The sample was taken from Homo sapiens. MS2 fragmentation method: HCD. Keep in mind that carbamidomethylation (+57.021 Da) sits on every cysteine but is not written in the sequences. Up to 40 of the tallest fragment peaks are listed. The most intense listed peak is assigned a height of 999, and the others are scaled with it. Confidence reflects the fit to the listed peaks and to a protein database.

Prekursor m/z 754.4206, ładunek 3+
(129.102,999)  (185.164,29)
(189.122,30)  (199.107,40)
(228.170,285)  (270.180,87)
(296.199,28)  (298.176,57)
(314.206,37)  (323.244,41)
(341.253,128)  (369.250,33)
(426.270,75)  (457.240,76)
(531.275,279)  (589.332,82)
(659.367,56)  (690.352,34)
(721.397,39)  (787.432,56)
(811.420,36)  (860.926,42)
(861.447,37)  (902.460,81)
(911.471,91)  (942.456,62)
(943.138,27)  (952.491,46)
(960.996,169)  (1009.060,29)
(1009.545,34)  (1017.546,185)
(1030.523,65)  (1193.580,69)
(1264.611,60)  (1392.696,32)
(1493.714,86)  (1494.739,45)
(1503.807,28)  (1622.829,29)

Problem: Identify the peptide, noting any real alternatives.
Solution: VKIVTVKTQAYQDQKPGTSGL
Match confidence: 99%

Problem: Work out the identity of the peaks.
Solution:
- 189.122: y2
- 228.170: b2
- 296.199: int(IVT-H2O)
- 314.206: int(IVT)
- 323.244: b3-H2O
- 341.253: b3
- 531.275: y6
- 659.367: y7
- 721.397: y20+++
- 787.432: y8
- 811.420: y15++
- 902.460: y9
- 911.471: y17++
- 952.491: y18-NH3++
- 960.996: y18++
- 1017.546: y19++
- 1030.523: y10
- 1193.580: y11
- 1264.611: y12
- 1392.696: y13
- 1493.714: y14